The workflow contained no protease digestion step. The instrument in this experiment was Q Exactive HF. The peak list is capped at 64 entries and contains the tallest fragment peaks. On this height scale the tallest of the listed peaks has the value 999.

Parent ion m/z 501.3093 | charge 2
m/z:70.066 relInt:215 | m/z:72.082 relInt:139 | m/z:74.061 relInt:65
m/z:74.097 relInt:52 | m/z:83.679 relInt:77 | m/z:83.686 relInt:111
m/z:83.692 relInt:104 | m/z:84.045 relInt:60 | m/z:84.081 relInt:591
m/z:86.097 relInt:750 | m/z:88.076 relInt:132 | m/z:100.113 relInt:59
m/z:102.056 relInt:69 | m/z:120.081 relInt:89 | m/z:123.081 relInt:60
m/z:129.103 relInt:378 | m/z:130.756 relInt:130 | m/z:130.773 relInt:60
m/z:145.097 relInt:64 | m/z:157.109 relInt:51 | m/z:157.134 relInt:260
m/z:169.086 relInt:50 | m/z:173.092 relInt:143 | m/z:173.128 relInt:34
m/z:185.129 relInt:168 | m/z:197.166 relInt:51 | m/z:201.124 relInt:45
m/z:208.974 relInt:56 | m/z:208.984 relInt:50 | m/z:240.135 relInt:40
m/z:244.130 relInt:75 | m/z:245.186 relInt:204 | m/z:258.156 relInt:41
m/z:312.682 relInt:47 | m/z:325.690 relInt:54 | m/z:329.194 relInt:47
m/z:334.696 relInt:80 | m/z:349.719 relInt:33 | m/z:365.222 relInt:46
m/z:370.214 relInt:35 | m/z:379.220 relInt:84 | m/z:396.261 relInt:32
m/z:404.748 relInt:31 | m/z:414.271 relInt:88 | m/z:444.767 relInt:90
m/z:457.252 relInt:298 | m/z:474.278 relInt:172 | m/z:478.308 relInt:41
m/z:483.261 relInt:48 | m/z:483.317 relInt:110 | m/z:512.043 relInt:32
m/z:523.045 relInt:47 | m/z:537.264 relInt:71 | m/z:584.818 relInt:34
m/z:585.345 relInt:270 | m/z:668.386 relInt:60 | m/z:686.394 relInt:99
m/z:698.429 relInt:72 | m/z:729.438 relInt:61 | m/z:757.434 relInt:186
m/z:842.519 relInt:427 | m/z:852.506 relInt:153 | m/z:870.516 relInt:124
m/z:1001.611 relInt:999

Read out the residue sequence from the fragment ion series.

Given a precursor m/z of 501.3093 and a charge of 2+, the neutral mass equals 1000.604 Da.

b series, read from the N-terminus, beginning at a proton (1.007):
b2 258.156: +257.149 = tentatively E + K, or R + T, order unknown
b3 329.194: +71.038 = A
b4 457.252: +128.058 = Q
b5 585.345: +128.093 = K
b6 686.394: +101.049 = T
b7 757.434: +71.040 = A
b8 870.516: +113.082 = L/I
Interval from the last b ion to the full peptide (MH+ less H2O): 113.08 = L/I

What the steps support is [gap 257.149]AQKTALL; they leave the rest open. L is written for L/I.

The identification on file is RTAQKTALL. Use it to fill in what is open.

- RT: calculated 257.149, observed 257.149
Total: 1000.603 Da calculated, 1000.604 Da from the precursor.

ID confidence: 0.99
Fragment matches: immonium T 74.061, immonium Q-NH3 84.045, immonium K-NH3 84.081, immonium L/I 86.097, y2 245.186, b2 258.156, b3 329.194, b6-H2O²⁺ 334.696, b7-H2O²⁺ 370.214, b7²⁺ 379.220, int KTAL 414.271, b4 457.252, b5 585.345, b6-H2O 668.386, b6 686.394, a7 729.438, b7 757.434, a8 842.519, b8-H2O 852.506, b8 870.516, p 1001.611